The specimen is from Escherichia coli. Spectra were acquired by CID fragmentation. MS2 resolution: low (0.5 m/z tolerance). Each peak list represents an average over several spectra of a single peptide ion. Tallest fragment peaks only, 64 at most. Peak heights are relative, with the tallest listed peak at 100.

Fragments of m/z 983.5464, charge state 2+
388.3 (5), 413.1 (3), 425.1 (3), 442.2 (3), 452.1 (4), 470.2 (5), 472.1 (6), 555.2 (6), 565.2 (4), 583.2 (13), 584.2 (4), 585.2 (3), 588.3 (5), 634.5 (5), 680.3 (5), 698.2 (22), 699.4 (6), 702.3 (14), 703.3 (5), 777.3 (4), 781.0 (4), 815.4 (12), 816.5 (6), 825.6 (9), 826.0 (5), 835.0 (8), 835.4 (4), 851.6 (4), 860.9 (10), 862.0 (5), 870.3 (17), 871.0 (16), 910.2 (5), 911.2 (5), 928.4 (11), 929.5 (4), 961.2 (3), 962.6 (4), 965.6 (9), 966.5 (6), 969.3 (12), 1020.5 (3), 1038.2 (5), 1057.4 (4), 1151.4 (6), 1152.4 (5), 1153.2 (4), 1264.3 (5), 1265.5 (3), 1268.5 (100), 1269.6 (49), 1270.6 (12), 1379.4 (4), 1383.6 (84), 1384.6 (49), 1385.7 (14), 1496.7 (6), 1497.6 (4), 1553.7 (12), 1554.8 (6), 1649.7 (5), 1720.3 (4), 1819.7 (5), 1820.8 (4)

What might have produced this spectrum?
1. LIADGIDPNELLNSLAAVK: 0.99

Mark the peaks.
b4 413.1
a5 442.2
b5-H2O 452.1
b5 470.2
a6 555.2
b6-H2O 565.2
b6 583.2
b6 iso1 584.2
y6 588.3
b7-H2O 680.3
b7 698.2
y7 702.3
y7 iso1 703.3
y8 815.4
y8 iso1 816.5
y16²⁺ 835.0
y17²⁺ 870.3
y9 928.4
y9 iso1 929.5
b10-H2O 1020.5
y10 1057.4
b11 1151.4
b11 iso1 1152.4
y12 1268.5
y12 iso1 1269.6
y13 1383.6
y13 iso1 1384.6
y14 1496.7
y14 iso1 1497.6
y15 1553.7
y15 iso1 1554.8
b16 1649.7
b18 1819.7
b18 iso1 1820.8

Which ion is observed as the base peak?
The peak at m/z 1268.5 comes from y12, that is, the last 12 residues (PNELLNSLAAVK), charge 1+.

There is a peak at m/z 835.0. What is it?
m/z 835.0 corresponds to y16²⁺, i.e. the last 16 residues (DGIDPNELLNSLAAVK), charge 2+.